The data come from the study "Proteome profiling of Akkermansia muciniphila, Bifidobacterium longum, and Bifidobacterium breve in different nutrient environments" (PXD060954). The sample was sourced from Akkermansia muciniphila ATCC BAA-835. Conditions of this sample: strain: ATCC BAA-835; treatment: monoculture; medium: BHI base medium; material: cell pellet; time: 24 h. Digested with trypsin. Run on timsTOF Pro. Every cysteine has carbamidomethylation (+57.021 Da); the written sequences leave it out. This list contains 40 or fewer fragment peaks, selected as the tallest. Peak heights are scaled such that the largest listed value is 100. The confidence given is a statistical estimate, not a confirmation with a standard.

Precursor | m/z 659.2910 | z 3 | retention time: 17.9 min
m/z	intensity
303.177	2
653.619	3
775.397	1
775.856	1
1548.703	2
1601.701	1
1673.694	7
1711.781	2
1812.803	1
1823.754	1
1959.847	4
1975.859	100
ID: no peptide assigned
Observed mass: 1974.851 Da